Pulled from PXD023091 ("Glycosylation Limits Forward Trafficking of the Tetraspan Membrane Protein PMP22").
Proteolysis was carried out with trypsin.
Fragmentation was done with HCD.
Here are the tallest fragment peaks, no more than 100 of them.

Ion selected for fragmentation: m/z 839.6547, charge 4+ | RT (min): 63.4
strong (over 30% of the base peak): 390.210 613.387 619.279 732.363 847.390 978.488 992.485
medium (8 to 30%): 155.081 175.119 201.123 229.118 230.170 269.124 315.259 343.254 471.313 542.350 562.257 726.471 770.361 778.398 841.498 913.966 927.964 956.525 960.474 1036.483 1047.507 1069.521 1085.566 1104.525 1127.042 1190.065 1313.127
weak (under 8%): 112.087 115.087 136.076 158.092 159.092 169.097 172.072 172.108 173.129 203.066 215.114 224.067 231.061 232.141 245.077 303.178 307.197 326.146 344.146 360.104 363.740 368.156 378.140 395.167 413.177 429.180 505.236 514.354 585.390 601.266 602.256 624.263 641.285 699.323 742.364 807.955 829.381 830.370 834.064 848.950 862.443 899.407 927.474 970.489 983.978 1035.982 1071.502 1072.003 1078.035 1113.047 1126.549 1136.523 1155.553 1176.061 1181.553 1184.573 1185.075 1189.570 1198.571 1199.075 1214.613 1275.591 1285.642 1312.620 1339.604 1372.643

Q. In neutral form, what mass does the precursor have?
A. The value is 3354.590 Da, the product of (m/z − 1.00728) and 4.

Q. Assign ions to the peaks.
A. {"175.119": "y1 +R", "232.141": "y2 +G", "303.178": "y3 +A", "390.210": "y4 +S", "505.236": "y5 +D", "562.257": "y6 +G", "619.279": "y7 +G", "732.363": "y8 +L", "847.390": "y9 +D", "960.474": "y10 +L", "1047.507": "y11 +S", "1104.525": "y12 +G", "1275.591": "y14 +GN", "1372.643": "y15 +P", "1035.982": "y22^2", "1071.502": "y23^2 +A", "343.254": "b1 +(tmt)-L", "471.313": "b2 +Q", "542.350": "b3 +A", "613.387": "b4 +A", "726.471": "b5 +L", "841.498": "b6 +D", "956.525": "b7 +D", "1085.566": "b8 +E", "1214.613": "b9 +E", "1285.642": "b10 +A", "778.398": "b13^2 +GGR", "862.443": "b15^2 +PA", "927.964": "b16^2 +M", "992.485": "b17^2 +E", "1069.521": "b19^2 +PG", "1126.549": "b20^2 +N", "1198.571": "b22^2 +GS", "1312.620": "b24^2 +LD", "158.092": "y1-NH3", "215.114": "y2-NH3", "601.266": "y7-H2O", "602.256": "y7-NH3", "829.381": "y9-H2O", "830.370": "y9-NH3", "983.978": "b17-NH3^2", "1189.570": "b22-H2O^2", "1190.065": "b22-NH3^2", "315.259": "a1", "514.354": "a3", "585.390": "a4", "155.081": "PG internal", "169.097": "PA internal", "172.072": "GN internal", "173.129": "SL-CO internal", "201.123": "SL internal", "203.066": "DS internal", "229.118": "LD internal", "231.061": "DD internal", "245.077": "DE internal", "269.124": "PGN internal", "326.146": "PGNG internal", "344.146": "LDD internal", "360.104": "DDE internal", "413.177": "PGNGS internal", "429.180": "PAME internal", "112.087": "imm(R-NH3)", "230.170": "whole tag", "1036.483": "y22^2 M+1", "1072.003": "y23^2 M+1", "1127.042": "b20^2 M+1", "1199.075": "b22^2 M+1", "1313.127": "b24^2 M+1"}

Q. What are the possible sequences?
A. (tmt)-LQAALDDEEAGGRPAMEPGNGSLDLGGDSAGR
Conf.: 99%

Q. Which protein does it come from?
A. Heterogeneous nuclear ribonucleoprotein U (HNRNPU, Q00839), residues 38 to 69.

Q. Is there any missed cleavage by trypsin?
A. It has none.